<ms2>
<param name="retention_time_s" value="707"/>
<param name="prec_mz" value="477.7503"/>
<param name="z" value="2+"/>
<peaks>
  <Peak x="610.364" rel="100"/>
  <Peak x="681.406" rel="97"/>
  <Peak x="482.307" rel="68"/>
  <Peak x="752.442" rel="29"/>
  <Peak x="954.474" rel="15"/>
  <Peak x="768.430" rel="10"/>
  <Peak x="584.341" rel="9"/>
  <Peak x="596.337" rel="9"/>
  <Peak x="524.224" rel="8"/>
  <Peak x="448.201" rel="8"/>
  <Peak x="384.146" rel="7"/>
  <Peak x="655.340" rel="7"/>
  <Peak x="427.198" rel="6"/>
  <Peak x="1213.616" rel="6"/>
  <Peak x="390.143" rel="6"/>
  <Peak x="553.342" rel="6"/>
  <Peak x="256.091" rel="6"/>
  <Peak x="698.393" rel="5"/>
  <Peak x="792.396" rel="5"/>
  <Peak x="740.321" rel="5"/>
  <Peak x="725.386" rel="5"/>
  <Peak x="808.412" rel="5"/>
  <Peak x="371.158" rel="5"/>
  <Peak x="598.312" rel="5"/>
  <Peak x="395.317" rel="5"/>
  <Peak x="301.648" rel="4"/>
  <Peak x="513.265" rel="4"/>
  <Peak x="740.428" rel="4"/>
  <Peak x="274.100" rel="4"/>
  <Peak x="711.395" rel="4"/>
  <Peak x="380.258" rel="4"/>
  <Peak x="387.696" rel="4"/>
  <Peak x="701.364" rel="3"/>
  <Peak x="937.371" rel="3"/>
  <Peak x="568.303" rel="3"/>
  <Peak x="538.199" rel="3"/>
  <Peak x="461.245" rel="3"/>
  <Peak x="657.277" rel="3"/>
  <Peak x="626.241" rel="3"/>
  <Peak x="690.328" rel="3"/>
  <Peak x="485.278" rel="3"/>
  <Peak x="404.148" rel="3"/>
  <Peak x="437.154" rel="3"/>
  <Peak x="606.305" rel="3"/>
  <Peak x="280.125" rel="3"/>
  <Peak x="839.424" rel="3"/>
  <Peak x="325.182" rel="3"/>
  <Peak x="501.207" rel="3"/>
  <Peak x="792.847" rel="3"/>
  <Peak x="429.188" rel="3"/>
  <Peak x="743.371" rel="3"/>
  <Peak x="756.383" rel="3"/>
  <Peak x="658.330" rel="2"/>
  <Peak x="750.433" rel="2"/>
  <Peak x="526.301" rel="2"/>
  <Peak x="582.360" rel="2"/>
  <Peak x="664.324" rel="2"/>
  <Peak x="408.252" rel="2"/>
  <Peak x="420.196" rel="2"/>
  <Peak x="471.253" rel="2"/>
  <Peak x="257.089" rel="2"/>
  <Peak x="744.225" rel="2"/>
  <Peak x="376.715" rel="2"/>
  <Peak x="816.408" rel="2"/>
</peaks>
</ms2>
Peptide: DSAAGAPLPR (confident, 99%)
PTMs: none | Calculated monoisotopic mass: 953.4930 Da | Intensity explained: 57% | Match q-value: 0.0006 | Stretches of unproven order: D1-S2, P7-R10
Peak labels: 256.09 b3-H2O; 274.10 b3; 384.15 b5-H2O; 482.31 y4; 553.34 y5; 610.36 y6; 681.41 y7; 752.44 y8

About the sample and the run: The sample under study is from Sus scrofa domesticus. Sample conditions: material: wound fluid from dressing; time: 24 hours post infection (day 1); extract: endogenous peptides (30 kDa filtrate). The proteins underwent trypsin digestion. Which instrument? timsTOF HT.